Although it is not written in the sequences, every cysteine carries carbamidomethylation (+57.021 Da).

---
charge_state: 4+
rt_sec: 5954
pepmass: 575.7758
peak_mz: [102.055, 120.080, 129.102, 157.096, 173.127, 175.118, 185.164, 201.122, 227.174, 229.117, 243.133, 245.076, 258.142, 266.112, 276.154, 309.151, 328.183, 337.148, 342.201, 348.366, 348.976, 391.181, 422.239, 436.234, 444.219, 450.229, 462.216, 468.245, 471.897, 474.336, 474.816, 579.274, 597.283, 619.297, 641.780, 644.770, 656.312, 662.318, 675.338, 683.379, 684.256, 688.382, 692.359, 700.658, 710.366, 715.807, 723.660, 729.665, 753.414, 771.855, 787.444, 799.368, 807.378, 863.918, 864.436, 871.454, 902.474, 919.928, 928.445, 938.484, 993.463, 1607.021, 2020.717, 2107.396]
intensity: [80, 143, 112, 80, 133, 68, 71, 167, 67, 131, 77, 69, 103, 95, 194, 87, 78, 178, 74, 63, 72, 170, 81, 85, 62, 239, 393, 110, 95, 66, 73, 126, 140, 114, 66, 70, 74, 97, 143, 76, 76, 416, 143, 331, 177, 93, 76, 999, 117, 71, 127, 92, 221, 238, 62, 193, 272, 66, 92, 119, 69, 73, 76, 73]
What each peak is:
y_1 +R 175.118
y_6 675.338
y_8 +PV 871.454
y_8++ 436.234
y_12++ 688.382
y_13++ +E(ca) 771.855
y_14++ +A 807.378
y_15++ +I 863.918
y_16++ +E 928.445
b_2 +IS 201.122
y_4-H2O 444.219
y_16-NH3++ 919.928
a_2 173.127
Imm-E 102.055
Imm-F 120.080
Suggested sequence: ISDEEIAEMLLFPVVNESAR, carrying a calcium ion in place of two protons (+37.947 Da) at an undetermined site - 40%; alternatively none of these - 60%

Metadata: The sample was taken from Marchantia polymorpha. Experimental condition: run type: fraction series; material: thallus with rhizoids; pooled conditions: Tak-1, Tak-2, Mpfer-1, Mpmri-1; extract: strong cation exchange fractionation; fraction: SCX fraction 7. Proteins were subjected to digestion with trypsin. Setup: Q Exactive Plus, HCD.